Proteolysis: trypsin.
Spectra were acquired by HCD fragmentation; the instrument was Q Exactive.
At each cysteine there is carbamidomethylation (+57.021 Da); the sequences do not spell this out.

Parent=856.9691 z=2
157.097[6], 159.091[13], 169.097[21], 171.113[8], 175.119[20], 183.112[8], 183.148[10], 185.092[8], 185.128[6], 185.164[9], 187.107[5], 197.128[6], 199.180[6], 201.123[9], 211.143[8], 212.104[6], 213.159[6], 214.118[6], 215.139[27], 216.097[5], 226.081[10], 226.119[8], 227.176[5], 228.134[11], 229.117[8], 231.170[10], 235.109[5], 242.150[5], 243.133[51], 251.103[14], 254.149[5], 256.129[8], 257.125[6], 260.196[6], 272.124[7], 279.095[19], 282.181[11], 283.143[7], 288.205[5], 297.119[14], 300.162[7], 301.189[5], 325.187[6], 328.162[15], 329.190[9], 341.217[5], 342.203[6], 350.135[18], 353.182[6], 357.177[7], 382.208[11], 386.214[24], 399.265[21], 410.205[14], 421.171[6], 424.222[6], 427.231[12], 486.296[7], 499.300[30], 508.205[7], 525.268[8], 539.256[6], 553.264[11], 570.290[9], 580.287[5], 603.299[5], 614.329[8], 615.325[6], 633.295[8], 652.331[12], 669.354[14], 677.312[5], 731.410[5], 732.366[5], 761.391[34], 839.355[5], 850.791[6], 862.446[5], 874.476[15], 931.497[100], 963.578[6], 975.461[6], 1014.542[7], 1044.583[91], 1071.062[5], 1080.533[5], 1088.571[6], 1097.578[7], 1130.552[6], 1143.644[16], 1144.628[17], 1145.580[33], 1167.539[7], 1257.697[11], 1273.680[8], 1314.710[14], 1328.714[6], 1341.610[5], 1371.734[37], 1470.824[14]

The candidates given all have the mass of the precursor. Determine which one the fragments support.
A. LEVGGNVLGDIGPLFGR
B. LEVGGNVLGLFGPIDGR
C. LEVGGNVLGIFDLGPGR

Choose C, LEVGGNVLGIFDLGPGR. b and y ions that find a matching peak: 13 for A, 15 for B and 17 for C.

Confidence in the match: 0.99
Annotation: 175.119 -> y1 +R, 329.190 -> y3 +PG, 386.214 -> y4 +G, 499.300 -> y5 +L, 614.329 -> y6 +D, 761.391 -> y7 +F, 874.476 -> y8 +I, 931.497 -> y9 +G, 1044.583 -> y10 +L, 1143.644 -> y11 +V, 1257.697 -> y12 +N, 1314.710 -> y13 +G, 1371.734 -> y14 +G, 243.133 -> b2 +LE, 342.203 -> b3 +V, 570.290 -> b6 +GGN, 669.354 -> b7 +V, 553.264 -> b6-NH3, 652.331 -> b7-NH3, 215.139 -> a2, 157.097 -> internal VG, 171.113 -> internal LG, 185.164 -> internal VL-CO, 201.123 -> internal EV-CO, 212.104 -> internal GPG, 213.159 -> internal VL, 214.118 -> internal NV, 229.117 -> internal EV, 325.187 -> internal LGPG, 328.162 -> internal VGGN